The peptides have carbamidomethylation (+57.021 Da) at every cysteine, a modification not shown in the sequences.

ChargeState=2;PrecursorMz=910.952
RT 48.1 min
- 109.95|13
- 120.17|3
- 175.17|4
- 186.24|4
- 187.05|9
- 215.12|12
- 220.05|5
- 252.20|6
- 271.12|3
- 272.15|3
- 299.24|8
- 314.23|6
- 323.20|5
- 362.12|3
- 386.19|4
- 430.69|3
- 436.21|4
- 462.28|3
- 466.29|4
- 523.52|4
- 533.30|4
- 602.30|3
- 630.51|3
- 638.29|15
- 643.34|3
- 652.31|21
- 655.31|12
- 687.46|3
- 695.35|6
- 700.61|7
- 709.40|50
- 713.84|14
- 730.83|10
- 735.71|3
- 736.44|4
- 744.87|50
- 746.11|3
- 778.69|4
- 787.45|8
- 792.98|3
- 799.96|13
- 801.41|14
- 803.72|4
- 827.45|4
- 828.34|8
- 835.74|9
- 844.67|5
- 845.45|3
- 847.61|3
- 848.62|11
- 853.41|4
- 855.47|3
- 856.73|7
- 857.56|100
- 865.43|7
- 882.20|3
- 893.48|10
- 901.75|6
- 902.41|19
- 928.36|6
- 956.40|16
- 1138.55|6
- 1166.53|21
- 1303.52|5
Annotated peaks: 109.95 = Imm-H, 187.05 = a2, 215.12 = b2, 220.05 = y2, 314.23 = b3, 386.19 = y4-H2O, 638.29 = y6-NH3, 652.31 = b11^2, 655.31 = y6, 709.40 = b12^2, 744.87 = b13^2, 801.41 = b14^2, 828.34 = b7, 853.41 = y15^2, 865.43 = y8, 956.40 = b8, 1138.55 = a10, 1166.53 = b10, 1303.52 = b11
Suggested sequence: DVVEDNRQPLHNALSN - 99%
Elemental formula: C75H121N25O28; Calculated monoisotopic mass: 1819.8813 Da; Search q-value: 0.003; Protein: Putative major capsid protein (SPN3US_0075, G5DEG8); Position in protein: 196-211; Organism: Salmonella phage; Termini: one end was not made by the enzyme; Residues the ladder does not order: E4-R7, P9-L10, S15-N16

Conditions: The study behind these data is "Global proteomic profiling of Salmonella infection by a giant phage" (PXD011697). Source organism: Salmonella phage SPN3US. The study asks whether mass spectrometry can characterise the proteome of the giant Salmonella phage SPN3US during liquid infection of Salmonella Typhimurium. Cultures were infected with phage or mock-infected with buffer and sampled at several time points after infection. Whole-cell proteins were separated by SDS-PAGE and each lane was cut into slices for LC-MS/MS. Sample details: material: cells; medium: M9CA medium with glucose. The protein sample was treated with trypsin for digestion. The mass spectrometer was Orbitrap Fusion Lumos. Low-resolution MS/MS; allow 0.5 m/z on fragment masses.